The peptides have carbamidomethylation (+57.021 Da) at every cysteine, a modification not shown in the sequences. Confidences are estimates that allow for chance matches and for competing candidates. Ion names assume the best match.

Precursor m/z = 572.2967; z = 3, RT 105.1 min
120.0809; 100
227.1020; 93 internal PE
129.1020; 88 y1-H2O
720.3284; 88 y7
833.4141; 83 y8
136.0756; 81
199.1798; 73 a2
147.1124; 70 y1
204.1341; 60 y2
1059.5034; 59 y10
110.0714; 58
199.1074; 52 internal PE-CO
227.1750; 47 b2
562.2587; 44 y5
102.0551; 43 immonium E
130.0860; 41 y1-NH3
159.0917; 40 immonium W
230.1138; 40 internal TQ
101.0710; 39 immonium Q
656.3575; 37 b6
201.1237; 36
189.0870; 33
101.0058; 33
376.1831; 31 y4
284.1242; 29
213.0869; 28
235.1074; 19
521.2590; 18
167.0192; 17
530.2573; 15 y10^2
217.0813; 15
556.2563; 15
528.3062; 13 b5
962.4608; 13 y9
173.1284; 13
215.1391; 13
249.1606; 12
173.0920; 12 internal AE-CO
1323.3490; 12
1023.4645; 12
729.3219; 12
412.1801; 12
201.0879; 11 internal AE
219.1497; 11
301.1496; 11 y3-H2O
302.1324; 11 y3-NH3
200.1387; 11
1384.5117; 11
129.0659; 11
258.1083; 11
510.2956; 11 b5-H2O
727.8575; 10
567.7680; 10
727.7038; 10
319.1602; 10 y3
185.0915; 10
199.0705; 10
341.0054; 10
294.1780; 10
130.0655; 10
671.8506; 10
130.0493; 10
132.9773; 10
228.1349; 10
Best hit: ILAETQPELGTWGDGK
Reliability: fairly confident, 90%
Modified residues: none | Molecular formula: C76H119N19O26 | Share of listed intensity explained: 61% | Cleavages seen: 11 of 15 | Source protein: Syntaxin-18 (STX18, Q9P2W9) | Location: 207-222 | Protein's organism: Homo sapiens

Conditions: Sample source (organism): Homo sapiens. Sample conditions: method: Q Exactive, LC-MS/MS. Digestion protease: trypsin. The technique used to fragment the peptides was HCD.